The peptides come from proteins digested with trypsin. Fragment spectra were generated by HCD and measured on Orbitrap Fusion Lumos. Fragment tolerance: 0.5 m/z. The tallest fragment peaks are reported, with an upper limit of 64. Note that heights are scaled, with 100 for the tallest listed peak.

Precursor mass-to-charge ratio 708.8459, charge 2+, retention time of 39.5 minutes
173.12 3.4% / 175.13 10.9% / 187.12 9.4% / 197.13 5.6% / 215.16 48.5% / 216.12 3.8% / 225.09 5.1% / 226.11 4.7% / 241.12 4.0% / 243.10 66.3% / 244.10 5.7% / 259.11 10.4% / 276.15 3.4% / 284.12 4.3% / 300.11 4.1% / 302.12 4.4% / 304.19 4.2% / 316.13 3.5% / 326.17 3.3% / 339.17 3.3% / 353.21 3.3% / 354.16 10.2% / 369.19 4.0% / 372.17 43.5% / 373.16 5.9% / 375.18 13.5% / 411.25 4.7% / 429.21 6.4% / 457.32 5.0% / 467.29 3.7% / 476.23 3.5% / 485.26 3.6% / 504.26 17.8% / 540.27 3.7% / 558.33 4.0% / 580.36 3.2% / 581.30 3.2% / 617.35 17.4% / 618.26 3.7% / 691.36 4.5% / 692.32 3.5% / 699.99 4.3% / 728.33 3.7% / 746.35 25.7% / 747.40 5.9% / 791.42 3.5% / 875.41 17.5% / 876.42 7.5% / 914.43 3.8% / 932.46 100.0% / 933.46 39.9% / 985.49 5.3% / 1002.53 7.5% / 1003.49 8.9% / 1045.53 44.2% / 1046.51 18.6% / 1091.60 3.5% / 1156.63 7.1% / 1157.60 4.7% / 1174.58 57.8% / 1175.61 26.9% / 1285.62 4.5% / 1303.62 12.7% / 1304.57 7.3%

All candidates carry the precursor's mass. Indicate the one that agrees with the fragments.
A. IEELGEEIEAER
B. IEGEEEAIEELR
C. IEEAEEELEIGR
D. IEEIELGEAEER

Answer: A
Count the b and y ions that match: 14 for A, 7 for B, 6 for C and 10 for D.

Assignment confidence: firm
Ions assigned:
- 175.13: y1
- 215.16: a2
- 225.09: b2-H2O
- 243.10: b2
- 304.19: y2
- 354.16: b3-H2O
- 372.17: b3
- 373.16: b3 isotope
- 375.18: y3
- 457.32: a4
- 467.29: b4-H2O
- 485.26: b4
- 504.26: y4
- 617.35: y5
- 618.26: y5 isotope
- 699.99: precursor-H2O 2+
- 728.33: y6-H2O
- 746.35: y6
- 747.40: y6 isotope
- 875.41: y7
- 876.42: y7 isotope
- 914.43: y8-H2O
- 932.46: y8
- 933.46: y8 isotope
- 1045.53: y9
- 1046.51: y9 isotope
- 1156.63: y10-H2O
- 1174.58: y10
- 1175.61: y10 isotope
- 1285.62: y11-H2O
- 1303.62: y11
- 1304.57: y11 isotope